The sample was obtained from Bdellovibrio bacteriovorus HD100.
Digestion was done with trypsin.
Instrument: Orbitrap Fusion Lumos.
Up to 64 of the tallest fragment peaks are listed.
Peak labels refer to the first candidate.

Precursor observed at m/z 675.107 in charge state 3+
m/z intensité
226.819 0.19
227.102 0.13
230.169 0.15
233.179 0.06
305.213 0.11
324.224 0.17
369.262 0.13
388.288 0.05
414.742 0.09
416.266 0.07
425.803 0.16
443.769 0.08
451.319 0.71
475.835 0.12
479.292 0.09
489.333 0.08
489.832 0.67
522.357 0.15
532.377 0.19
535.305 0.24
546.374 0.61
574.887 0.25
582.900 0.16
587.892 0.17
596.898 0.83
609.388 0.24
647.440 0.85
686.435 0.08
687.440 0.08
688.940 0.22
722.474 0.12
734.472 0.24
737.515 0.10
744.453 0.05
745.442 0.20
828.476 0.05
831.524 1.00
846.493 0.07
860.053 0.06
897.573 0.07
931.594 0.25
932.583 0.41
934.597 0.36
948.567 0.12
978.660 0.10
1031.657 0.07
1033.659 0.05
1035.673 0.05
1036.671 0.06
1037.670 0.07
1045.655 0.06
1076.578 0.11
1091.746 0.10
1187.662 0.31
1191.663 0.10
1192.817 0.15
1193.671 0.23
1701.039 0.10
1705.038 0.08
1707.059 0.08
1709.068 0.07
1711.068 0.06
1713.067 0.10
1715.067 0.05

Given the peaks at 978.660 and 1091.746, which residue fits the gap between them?
The match is leucine or isoleucine (L/I): gap 113.086, residue mass 113.084.

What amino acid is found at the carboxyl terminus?
Residue: lysine (K).

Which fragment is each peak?
y1 (451.319) | y3 (647.440) | y3^2 (324.224) | y4 (734.472) | y5 (831.524) | y5^2 (416.266) | y7 (1045.655) | b1 (737.515) | b1^2 (369.262) | b2^2 (425.803) | b3 (978.660) | b3^2 (489.832) | b4 (1091.746) | b4^2 (546.374) | b5^2 (596.898) | b7^2 (688.940) | y2-H2O (532.377) | b5-H2O^2 (587.892) | intact tag (305.213)

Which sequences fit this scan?
- (tmtpro)-K(tmtpro)LQLTPSPVK(tmtpro) [high]
Another precursor seems to contribute: (tmtpro)-TEPLTETPELSAK(tmtpro) [z=3] - y2 (522.357) | b2 (535.305) | y3 (609.388) | y4 (722.474) | b4 (745.442) | b5 (846.493) | y6 (948.567) | b7 (1076.578)